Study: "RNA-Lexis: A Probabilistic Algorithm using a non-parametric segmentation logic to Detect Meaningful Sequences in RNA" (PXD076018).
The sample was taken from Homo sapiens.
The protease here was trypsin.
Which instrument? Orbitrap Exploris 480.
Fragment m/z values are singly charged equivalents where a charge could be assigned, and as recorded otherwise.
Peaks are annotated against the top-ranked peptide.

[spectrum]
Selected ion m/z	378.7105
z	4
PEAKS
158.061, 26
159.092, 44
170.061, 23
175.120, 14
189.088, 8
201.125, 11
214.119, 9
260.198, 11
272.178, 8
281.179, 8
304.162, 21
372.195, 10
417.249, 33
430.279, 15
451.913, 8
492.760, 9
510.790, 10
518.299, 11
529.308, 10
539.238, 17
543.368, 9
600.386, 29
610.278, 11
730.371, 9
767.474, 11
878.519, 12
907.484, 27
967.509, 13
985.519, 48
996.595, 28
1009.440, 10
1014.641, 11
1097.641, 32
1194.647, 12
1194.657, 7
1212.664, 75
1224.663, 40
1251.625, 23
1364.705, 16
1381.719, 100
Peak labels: y2 +LK at 260.198 | y6 at 767.474 | y8 +TQ at 996.595 | y9 +T at 1097.641 | y10 +D at 1212.664 | y7-NH3 at 878.519 | y10-H2O at 1194.647 | y11-NH3 at 1381.719 | a2 at 272.178 | immonium W at 159.092
First choice: IWDTTQKEHLLK
Posterior probability: 90%
Modifications: none | Elemental formula: C69H110N18O20 | Mass error: -1.0 ppm | Backbone bonds with an ion: 5 of 11 | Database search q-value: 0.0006 | Organism: Homo sapiens | Measured neutral mass: 1510.813 Da